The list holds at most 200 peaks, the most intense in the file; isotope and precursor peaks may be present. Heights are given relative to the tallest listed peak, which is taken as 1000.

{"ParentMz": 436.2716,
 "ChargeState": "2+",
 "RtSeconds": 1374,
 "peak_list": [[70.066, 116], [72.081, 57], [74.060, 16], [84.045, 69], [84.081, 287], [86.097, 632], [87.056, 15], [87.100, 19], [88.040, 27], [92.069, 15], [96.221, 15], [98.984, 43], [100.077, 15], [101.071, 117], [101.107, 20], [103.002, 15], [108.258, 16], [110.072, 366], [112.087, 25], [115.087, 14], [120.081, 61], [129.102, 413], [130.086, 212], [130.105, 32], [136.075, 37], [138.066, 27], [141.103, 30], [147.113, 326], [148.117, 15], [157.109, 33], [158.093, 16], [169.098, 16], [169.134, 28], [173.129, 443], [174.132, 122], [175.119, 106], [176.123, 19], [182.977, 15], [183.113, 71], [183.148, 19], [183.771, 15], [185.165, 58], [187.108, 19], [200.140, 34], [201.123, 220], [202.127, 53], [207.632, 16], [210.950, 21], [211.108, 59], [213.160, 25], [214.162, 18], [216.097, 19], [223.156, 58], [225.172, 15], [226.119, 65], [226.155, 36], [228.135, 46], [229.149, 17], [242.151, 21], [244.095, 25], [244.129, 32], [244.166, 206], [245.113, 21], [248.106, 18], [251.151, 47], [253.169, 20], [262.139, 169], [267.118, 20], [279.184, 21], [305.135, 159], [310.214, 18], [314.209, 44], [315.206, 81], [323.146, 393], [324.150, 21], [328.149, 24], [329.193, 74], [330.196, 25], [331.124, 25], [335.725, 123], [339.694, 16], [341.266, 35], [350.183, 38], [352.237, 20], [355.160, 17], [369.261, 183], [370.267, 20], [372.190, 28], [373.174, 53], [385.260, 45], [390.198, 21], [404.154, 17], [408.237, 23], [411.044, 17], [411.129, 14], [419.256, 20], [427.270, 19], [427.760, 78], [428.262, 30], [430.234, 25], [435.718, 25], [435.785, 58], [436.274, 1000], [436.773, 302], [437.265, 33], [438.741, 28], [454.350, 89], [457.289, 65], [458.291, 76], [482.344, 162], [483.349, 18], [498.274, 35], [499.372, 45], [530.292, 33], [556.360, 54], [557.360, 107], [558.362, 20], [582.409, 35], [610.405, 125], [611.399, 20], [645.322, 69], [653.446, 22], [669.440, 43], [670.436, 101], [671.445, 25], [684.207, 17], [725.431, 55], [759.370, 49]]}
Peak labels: imm V (72.081), imm Q-NH3 (84.045), imm K-NH3 (84.081), imm L/I (86.097), imm L/I 13C (87.100), imm D (88.040), imm Q (101.071), imm K (101.107), imm R-NH3 (112.087), y1-H2O (129.102), y1-NH3 (130.086), y1-H2O 13C (130.105), y1 (147.113), y1 13C (148.117), y2-H2O (244.129), y2-NH3 (245.113), b2-NH3 (253.169), y2 (262.139), a3 (341.266), b3-NH3 (352.237), b3 (369.261), b3 13C (370.267), y3-H2O (372.190), y3-NH3 (373.174), y3 (390.198), prec-H2O++ (427.270), prec-NH3++ (427.760), prec-NH3++ 13C (428.262), prec++ (436.274), prec++ 13C (436.773), a4 (454.350), b4 (482.344), b4 13C (483.349), a5 (582.409), b5 (610.405), b6 (725.431)
What it could be: {"RLVIQDK": 0.60}

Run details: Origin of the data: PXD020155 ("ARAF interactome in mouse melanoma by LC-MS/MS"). The origin of the sample is Mus musculus. The peptides result from digestion with trypsin. Acquisition: HCD on Q Exactive HF-X.